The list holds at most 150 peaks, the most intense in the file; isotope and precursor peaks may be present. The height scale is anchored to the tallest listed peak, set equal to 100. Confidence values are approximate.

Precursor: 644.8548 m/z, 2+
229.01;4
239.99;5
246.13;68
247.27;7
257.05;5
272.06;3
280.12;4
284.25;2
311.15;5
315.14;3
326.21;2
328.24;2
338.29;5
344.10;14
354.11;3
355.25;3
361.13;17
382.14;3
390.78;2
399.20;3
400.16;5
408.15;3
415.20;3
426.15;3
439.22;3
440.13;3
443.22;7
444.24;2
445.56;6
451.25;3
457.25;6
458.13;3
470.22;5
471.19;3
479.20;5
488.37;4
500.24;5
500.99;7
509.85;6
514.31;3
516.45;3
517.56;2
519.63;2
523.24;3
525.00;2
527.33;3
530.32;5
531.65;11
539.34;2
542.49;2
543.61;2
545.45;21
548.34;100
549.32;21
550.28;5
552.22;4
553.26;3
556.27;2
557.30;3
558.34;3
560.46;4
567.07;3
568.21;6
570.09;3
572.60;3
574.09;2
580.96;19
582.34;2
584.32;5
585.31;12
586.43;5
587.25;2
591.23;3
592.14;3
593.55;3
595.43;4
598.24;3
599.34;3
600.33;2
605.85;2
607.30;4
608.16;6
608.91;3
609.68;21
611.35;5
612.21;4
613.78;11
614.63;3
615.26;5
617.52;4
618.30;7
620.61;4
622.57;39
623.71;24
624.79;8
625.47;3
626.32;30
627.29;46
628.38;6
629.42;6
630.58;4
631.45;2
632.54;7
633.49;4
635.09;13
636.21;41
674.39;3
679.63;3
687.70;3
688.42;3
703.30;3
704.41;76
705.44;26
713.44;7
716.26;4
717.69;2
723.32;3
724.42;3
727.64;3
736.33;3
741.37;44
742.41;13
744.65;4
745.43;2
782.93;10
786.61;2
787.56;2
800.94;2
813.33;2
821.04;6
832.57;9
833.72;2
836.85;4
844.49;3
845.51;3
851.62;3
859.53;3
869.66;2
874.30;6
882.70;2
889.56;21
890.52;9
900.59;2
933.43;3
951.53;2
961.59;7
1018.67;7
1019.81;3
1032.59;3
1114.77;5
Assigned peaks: y2 = 338.29, y3 = 451.25, y4 = 548.34, y6 = 704.41, y7 = 889.56, y9^2+ = 545.45, y10^2+ = 580.96, y11^2+ = 609.68, b5 = 400.16, b6 = 585.31, b8 = 741.37, b10 = 951.53, b5-H2O = 382.14, b8-NH3 = 724.42, parent-H2O^2+ = 636.21, y4 isotope = 549.32, b6 isotope = 586.43, y6 isotope = 705.44, b8 isotope = 742.41, y7 isotope = 890.52
Proposed sequence: AGAAEK[Carbamidomethyl]GVPLYR [fair]
Precursor neutral mass: 1287.695 Da

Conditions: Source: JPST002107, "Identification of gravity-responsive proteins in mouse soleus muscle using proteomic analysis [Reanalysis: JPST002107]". Origin (species): Mus musculus. Experimental condition: strain: C57BL/6J; material: soleus muscle; treatment: hypergravity. Protein digestion was performed with trypsin. The instrument in this experiment was LTQ Orbitrap Elite. Fragment m/z values are accurate only to about 0.5.